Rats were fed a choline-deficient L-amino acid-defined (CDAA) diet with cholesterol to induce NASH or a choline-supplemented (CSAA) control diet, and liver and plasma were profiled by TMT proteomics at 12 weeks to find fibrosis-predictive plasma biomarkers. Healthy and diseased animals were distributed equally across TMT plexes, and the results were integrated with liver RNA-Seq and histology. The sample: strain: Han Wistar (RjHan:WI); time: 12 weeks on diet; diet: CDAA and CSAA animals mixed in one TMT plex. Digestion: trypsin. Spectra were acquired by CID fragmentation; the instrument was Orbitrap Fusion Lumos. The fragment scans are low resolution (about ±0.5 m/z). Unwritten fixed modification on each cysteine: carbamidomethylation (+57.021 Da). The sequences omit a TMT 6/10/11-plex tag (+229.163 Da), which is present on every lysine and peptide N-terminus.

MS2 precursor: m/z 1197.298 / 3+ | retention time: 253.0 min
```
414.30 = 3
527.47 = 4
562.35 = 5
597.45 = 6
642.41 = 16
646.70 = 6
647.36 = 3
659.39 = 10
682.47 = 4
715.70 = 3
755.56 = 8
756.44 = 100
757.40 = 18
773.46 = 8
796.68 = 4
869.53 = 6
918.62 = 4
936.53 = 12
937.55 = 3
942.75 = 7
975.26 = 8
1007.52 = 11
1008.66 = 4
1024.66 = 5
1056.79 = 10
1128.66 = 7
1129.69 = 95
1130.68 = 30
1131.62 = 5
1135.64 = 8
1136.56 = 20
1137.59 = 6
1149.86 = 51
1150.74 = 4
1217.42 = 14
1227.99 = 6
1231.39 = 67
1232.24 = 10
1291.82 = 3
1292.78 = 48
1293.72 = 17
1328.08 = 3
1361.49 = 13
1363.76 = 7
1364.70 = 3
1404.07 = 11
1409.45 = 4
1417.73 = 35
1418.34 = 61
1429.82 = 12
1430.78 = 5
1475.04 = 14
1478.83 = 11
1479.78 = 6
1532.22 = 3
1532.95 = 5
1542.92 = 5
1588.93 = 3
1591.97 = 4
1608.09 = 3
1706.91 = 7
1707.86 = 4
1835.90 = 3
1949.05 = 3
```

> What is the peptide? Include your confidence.
ALIDMYAEGVADLDEIVLHYPYIPPGEK 0.99

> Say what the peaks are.
| m/z | ion |
|---|---|
| 562.35 | y_3 |
| 659.39 | y_4 |
| 756.44 | y_5 |
| 869.53 | y_6 |
| 1129.69 | y_8 |
| 1429.82 | y_10 |
| 1542.92 | y_11 |
| 942.75 | y_14(2+) |
| 1056.79 | y_16(2+) |
| 1475.04 | y_24(2+) |
| 1532.22 | y_25(2+) |
| 1588.93 | y_26(2+) |
| 414.30 | b_2 |
| 527.47 | b_3 |
| 642.41 | b_4 |
| 773.46 | b_5 |
| 936.53 | b_6 |
| 1007.52 | b_7 |
| 1136.56 | b_8 |
| 1363.76 | b_11 |
| 1478.83 | b_12 |
| 1591.97 | b_13 |
| 1706.91 | b_14 |
| 1835.90 | b_15 |
| 1949.05 | b_16 |
| 975.26 | b_16(2+) |
| 1024.66 | b_17(2+) |
| 1231.39 | b_20(2+) |
| 1361.49 | b_22(2+) |
| 1417.73 | b_23(2+) |
| 1608.09 | b_27(2+) |
| 755.56 | b_5-18 |
| 1149.86 | y_18(2+) or b_19(2+) |
| 1292.78 | y_9 or b_10 |
| 757.40 | y_5+i |
| 937.55 | b_6+i |
| 1008.66 | b_7+i |
| 1130.68 | y_8+i |
| 1137.59 | b_8+i |
| 1364.70 | b_11+i |
| 1430.78 | y_10+i |
| 1479.78 | b_12+i |
| 1707.86 | b_14+i |

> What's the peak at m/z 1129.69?
m/z 1129.69 is y_8: the last 8 residues (PYIPPGEK), charge 1+.